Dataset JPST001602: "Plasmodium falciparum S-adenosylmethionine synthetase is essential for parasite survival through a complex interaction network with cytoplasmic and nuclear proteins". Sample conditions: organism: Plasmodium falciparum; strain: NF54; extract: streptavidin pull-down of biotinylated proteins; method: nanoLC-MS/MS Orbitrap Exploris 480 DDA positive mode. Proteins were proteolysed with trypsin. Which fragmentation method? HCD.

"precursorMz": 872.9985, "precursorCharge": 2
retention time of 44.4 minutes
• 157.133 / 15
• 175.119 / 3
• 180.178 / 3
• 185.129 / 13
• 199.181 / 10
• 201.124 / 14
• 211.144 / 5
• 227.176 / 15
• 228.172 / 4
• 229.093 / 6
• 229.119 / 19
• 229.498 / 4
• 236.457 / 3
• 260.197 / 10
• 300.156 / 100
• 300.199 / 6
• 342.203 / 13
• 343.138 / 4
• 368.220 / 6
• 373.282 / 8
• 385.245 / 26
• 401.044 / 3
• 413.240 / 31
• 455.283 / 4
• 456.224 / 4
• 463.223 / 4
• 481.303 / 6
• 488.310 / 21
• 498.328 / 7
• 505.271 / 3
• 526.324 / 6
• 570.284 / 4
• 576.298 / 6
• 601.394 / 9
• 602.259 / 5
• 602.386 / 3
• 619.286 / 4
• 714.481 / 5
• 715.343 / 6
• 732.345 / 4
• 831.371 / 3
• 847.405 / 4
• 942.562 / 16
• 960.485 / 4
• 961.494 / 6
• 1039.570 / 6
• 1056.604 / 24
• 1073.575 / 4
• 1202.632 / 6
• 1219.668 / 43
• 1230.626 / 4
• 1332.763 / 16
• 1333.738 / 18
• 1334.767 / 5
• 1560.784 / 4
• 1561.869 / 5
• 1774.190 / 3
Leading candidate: LADLLYNNNLIDLIK, probability 99%
Share of listed intensity explained: 75%
Cleavages seen: 11 of 14
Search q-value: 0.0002
Order taken from the database: L1-A2, I14-K15
Fragment annotation:
* 157.133 = a2
* 185.129 = b2
* 199.181 = LL-CO internal
* 201.124 = DL-CO internal
* 227.176 = LL internal
* 229.093 = NN internal
* 229.119 = DL internal
* 260.197 = y2
* 300.156 = b3
* 342.203 = DLL internal
* 343.138 = NNN internal
* 373.282 = y3
* 385.245 = a4
* 413.240 = b4
* 456.224 = NNNL internal
* 488.310 = y4
* 498.328 = a5
* 526.324 = b5
* 601.394 = y5
* 714.481 = y6
* 942.562 = y8
* 1039.570 = y9-NH3
* 1056.604 = y9
* 1202.632 = y10-NH3
* 1219.668 = y10
* 1332.763 = y11